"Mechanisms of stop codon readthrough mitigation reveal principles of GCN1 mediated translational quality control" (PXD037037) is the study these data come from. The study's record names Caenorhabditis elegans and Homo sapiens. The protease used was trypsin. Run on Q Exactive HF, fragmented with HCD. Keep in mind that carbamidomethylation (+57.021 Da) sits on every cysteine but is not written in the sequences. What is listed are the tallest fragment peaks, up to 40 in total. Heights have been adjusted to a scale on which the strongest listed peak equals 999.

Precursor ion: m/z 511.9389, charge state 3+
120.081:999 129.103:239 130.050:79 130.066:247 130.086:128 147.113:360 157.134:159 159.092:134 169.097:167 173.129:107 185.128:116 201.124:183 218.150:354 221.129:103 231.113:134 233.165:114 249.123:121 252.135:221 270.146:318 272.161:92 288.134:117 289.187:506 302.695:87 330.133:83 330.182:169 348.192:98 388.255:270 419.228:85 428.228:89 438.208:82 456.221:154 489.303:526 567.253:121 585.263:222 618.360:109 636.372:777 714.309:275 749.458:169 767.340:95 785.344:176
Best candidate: PATWEEALFTVAAK
Chance of being right: 0.99
Other contenders: none
Mods: none; Elemental formula: C72H108N16O21; Error: +4.8 ppm; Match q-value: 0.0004; Taxon: Caenorhabditis elegans; Precursor neutral mass: 1532.795 Da
Assignments:
120.081 999 Imm-F
129.103 239 y1-H2O
130.050 79 unassigned
130.066 247 unassigned
130.086 128 y1-NH3
147.113 360 y1
157.134 159 internal AL-CO
159.092 134 Imm-W
169.097 167 b2
173.129 107 unassigned
185.128 116 internal AL
201.124 183 y2-NH3
218.150 354 y2
221.129 103 internal FT-CO
231.113 134 internal FT-H2O
233.165 114 unassigned
249.123 121 internal FT
252.135 221 b3-H2O
270.146 318 b3
272.161 92 y3-NH3
288.134 117 internal TW
289.187 506 y3
302.695 87 unassigned
330.133 83 unassigned
330.182 169 internal FTV-H2O
348.192 98 internal FTV
388.255 270 y4
419.228 85 internal FTVA
428.228 89 a4
438.208 82 unassigned
456.221 154 b4
489.303 526 y5
567.253 121 b5-H2O
585.263 222 b5
618.360 109 y6-H2O
636.372 777 y6
714.309 275 b6
749.458 169 y7
767.340 95 b7-H2O
785.344 176 b7